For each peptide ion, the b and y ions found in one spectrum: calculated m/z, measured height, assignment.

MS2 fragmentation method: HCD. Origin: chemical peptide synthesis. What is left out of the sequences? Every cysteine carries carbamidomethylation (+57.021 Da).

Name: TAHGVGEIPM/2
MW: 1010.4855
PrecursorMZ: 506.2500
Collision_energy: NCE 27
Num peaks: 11
150.06 2 y1+
247.11 100 y2+
310.15 3 b3+
360.20 2 y3+
367.17 2 b4+
383.20 1 b8++
431.72 1 b9++
466.24 7 b5+
523.26 2 b6+
652.30 30 b7+
765.39 55 b8+

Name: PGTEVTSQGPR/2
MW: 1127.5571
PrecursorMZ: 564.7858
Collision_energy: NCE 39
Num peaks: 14
155.08 58 b2+
175.12 11 y1+
256.13 33 b3+
272.17 5 y2+
329.19 18 y3+
385.17 32 b4+
457.25 12 y4+
484.24 6 b5+
544.28 31 y5+
645.33 100 y6+
744.40 70 y7+
873.44 40 y8+
974.49 36 y9+
1031.51 90 y10+

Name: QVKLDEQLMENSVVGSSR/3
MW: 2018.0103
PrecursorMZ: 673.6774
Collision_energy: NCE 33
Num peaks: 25
175.12 9 y1+
228.13 5 b2+
262.15 5 y2+
349.18 8 y3+
403.21 1 y8++
406.20 64 y4+
421.22 10 b7++
469.31 1 b4+
477.77 8 b8++
505.27 100 y5+
584.34 4 b5+
604.34 35 y6+
607.81 2 b10++
691.37 32 y7+
708.35 4 b12++
713.38 7 b6+
805.42 53 y8+
807.41 7 b14++
841.44 24 b7+
934.46 49 y9+
954.53 13 b8+
1065.50 26 y10+
1085.57 2 b9+
1178.58 3 y11+
1214.61 2 b10+

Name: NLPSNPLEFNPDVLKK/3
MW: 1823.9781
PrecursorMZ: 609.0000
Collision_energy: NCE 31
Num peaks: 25
147.11 9 y1+
228.13 32 b2+
275.21 12 y2+
325.19 5 b3+
350.22 8 y6++
388.29 8 y3+
412.22 1 b4+
480.78 1 y8++
487.36 11 y4+
526.26 3 b5+
601.84 1 y10++
602.39 2 y5+
650.37 35 y11++
699.44 41 y6+
707.39 22 y12++
750.91 11 y13++
799.43 100 y14++
813.48 21 y7+
855.97 3 y15++
960.55 33 y8+
1089.59 30 y9+
1202.68 8 y10+
1299.73 46 y11+
1413.77 3 y12+
1500.81 3 y13+

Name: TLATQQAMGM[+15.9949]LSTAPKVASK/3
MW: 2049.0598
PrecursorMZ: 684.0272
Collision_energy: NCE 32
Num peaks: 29
147.11 20 y1+
215.14 100 b2+
234.14 21 y2+
286.18 33 b3+
305.18 28 y3+
315.20 7 y6++
387.22 8 b4+
404.25 14 y4+
444.76 5 y9++
501.30 5 y10++
603.33 20 y12++
629.40 64 y6+
643.34 5 b6+
668.85 21 y13++
700.44 25 y7+
704.37 24 y14++
714.38 7 b7+
768.40 20 y15++
801.48 34 y8+
823.92 30 b16++
832.43 7 y16++
882.95 17 y17++
888.51 55 y9+
918.47 27 y18++
1001.60 24 y10+
1205.66 23 y12+
1336.70 14 y13+
1407.73 8 y14+
1535.79 4 y15+

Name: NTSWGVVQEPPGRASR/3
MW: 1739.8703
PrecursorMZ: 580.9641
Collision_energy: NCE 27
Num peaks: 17
175.12 4 y1+
216.10 31 b2+
303.13 6 b3+
322.19 1 y6++
370.71 17 y7++
435.23 4 y8++
489.21 1 b4+
499.26 13 y9++
546.31 1 y5+
548.80 42 y10++
598.33 17 y11++
626.84 100 y12++
719.88 69 y13++
740.42 6 y7+
763.40 75 y14++
813.92 3 y15++
997.52 1 y9+

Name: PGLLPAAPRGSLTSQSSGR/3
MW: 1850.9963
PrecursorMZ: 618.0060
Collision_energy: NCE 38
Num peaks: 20
155.08 55 b2+
175.12 8 y1+
232.14 1 y2+
268.17 61 b3+
319.17 2 y3+
381.25 4 b4+
406.20 2 y4+
534.26 1 y5+
616.82 4 y12++
621.30 2 y6+
652.34 2 y13++
687.86 6 y14++
722.34 4 y7+
736.38 100 y15++
792.93 13 y16++
835.43 1 y8+
849.47 5 y17++
877.98 16 y18++
922.46 1 y9+
979.48 4 y10+

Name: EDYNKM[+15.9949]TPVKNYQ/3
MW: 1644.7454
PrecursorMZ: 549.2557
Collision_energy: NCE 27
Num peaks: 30
147.08 100 y1+
245.08 26 b2+
310.14 24 y2+
325.64 1 b5++
326.18 1 y5++
374.70 81 y6++
399.16 3 b6++
408.14 4 b3+
424.18 5 y3+
425.23 4 y7++
449.68 6 b7++
498.21 1 b8++
552.28 33 y4+
562.79 7 y9++
611.79 5 b10++
619.81 13 y10++
650.28 8 b5+
651.35 20 y5+
668.81 13 b11++
701.35 19 y11++
748.40 87 y6+
750.35 28 b12++
758.86 15 y12++
797.31 5 b6+
849.45 7 y7+
898.36 8 b7+
996.48 1 y8+
1094.48 3 b9+
1124.58 1 y9+
1222.58 1 b10+

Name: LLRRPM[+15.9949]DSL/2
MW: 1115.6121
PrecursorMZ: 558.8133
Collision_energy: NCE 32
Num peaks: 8
132.10 4 y1+
219.13 14 y2+
383.28 7 b3+
449.75 86 b7++
493.27 8 b8++
502.27 100 y8++
539.38 12 b4+
578.25 7 y5+

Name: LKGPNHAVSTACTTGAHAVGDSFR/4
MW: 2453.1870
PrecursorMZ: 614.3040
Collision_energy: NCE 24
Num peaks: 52
175.12 2 y1+
242.19 13 b2+
299.21 1 b3+
324.18 3 b6++
359.70 15 b7++
409.24 18 b8++
444.72 4 y8++
452.75 6 b9++
460.21 3 y13+++
480.24 1 y9++
480.24 1 b14+++
483.89 3 y14+++
503.28 7 b10++
508.75 3 y10++
510.30 1 b5+
517.57 2 y15+++
538.80 10 b11++
546.58 2 y16+++
559.27 5 y11++
568.61 5 b17+++
581.27 8 y5+
592.29 6 b18+++
603.28 3 y18+++
609.80 27 y12++
618.81 5 b12++
625.32 3 b19+++
647.36 3 b6+
648.97 3 y19+++
669.34 1 b13++
680.34 7 y6+
682.67 2 b21+++
689.81 30 y13++
718.40 3 b7+
719.34 3 y21+++
719.86 1 b14++
725.33 15 y14++
738.34 100 y22+++
751.37 6 y7+
775.85 10 y15++
781.04 7 y23+++
783.89 1 b16++
817.47 3 b8+
819.37 37 y16++
868.90 15 y17++
888.43 2 y8+
904.42 3 y18++
904.50 1 b9+
959.47 1 y9+
1005.55 1 b10+
1016.49 2 y10+
1076.58 1 b11+
1117.54 1 y11+